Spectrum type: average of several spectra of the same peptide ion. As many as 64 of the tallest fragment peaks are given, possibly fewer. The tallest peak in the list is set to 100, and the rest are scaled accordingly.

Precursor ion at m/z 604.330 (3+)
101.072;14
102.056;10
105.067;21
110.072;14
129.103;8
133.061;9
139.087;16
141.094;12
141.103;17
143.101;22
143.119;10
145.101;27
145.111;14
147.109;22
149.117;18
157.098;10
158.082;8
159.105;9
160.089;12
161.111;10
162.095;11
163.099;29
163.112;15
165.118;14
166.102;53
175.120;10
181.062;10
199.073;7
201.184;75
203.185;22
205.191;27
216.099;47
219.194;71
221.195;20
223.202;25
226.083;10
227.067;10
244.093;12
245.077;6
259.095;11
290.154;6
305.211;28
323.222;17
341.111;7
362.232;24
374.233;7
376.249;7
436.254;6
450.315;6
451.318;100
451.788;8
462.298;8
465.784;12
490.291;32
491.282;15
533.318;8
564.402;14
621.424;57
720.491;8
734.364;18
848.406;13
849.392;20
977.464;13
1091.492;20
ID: [iTRAQ8plex]-GQN[Deamidated]EDQNVGIK[iTRAQ8plex], 0.98
Modifications: an iTRAQ 8-plex tag on the N-terminus, deamidation on N3 and an iTRAQ 8-plex tag on K11
Calculated monoisotopic mass: 1809.9682 Da
Matched intensity: 29%
Bond coverage: 8 of 10
Source protein: Chaperonin GroEL (groEL, P0A6F5)
Assignments: 101.072 is imm Q | 102.056 is imm E | 305.211 is cleaved tag | 362.232 is b1 | 451.318 is y1 | 462.298 is a2 | 490.291 is b2 | 564.402 is y2 | 621.424 is y3 | 720.491 is y4 | 734.364 is b4 | 849.392 is b5 | 1091.492 is b7

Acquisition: The sample analysed here came from Escherichia coli. Fragmentation was done with HCD.